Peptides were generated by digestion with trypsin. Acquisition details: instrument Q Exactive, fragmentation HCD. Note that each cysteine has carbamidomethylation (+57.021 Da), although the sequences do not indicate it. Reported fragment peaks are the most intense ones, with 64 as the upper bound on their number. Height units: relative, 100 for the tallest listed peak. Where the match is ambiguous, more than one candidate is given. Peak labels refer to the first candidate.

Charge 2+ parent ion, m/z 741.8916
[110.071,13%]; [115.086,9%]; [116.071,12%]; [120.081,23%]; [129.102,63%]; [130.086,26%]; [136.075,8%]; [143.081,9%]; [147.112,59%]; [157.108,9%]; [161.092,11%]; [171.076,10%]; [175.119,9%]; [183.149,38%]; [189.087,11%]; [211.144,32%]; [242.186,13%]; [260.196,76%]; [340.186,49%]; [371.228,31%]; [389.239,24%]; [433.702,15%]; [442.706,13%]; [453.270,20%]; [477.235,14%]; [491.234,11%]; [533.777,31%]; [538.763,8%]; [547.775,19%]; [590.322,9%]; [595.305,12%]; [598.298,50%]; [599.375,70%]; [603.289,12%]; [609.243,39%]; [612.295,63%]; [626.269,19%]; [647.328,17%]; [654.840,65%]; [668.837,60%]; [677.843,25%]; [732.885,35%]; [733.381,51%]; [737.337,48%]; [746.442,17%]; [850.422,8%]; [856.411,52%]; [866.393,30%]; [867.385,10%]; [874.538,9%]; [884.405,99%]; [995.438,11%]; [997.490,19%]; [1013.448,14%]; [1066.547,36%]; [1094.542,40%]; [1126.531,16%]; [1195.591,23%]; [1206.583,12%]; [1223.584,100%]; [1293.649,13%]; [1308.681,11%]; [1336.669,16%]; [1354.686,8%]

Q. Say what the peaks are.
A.
immonium F: 120.081
y1-H2O: 129.102
y1-NH3: 130.086
immonium Y: 136.075
y1: 147.112
internal-PL-CO: 183.149
internal-PL: 211.144
y2-H2O: 242.186
y2: 260.196
internal-PLE: 340.186
y3-H2O: 371.228
y3: 389.239
b6-H2O++: 433.702
b6++: 442.706
internal-PLEL: 453.270
b7++: 491.234
b8++: 547.775
y5: 599.375
b9-H2O++: 603.289
b4: 609.243
b9++: 612.295
y10-H2O++: 654.840
b10++: 668.837
precursor-H2O++: 732.885
precursor-NH3++: 733.381
b5: 737.337
y6: 746.442
a6: 856.411
b6-H2O: 866.393
b6-NH3: 867.385
y7: 874.538
b6: 884.405
a8: 1066.547
b8: 1094.542
a9: 1195.591
b9: 1223.584
a10: 1308.681
b10: 1336.669

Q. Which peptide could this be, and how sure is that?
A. RCYEKFPLELK
Estimated confidence: almost certain
Lower-ranked matches: none close